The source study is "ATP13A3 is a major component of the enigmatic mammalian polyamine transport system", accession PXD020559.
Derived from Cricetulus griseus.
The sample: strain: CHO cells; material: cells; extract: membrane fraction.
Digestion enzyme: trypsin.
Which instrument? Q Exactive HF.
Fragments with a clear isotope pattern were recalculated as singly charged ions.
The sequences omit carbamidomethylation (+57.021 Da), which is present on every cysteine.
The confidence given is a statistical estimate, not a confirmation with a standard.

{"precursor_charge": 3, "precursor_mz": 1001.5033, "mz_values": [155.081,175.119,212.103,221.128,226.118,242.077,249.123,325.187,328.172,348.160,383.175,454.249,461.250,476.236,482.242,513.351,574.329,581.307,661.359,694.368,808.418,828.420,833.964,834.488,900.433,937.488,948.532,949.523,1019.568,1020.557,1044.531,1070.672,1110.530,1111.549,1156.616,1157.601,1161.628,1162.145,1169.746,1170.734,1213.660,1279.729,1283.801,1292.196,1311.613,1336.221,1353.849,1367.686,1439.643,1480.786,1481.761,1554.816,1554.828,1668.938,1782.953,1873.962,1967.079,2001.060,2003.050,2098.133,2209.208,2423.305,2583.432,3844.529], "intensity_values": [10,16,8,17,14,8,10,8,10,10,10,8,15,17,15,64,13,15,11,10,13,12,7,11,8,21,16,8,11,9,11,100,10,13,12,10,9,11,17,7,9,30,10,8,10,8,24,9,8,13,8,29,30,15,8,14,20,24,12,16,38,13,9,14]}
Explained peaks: 175.119 (y1), 948.532 (y8), 1019.568 (y9), 1156.616 (y10), 1554.816 (y14), 1873.962 (y17), 937.488 (y17^2), 249.123 (b2), 1111.549 (b22-H2O^2), 221.128 (a2)
Best match: TFADNPGPMVVFATPGMLHAGQSLQIFR
Estimated probability: 90%
Mods: none
Molecular formula: C136H208N36O37S2
Monoisotopic mass: 3001.4943 Da
Precursor mass error: -2.1 ppm
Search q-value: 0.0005
Observed mass: 3001.488 Da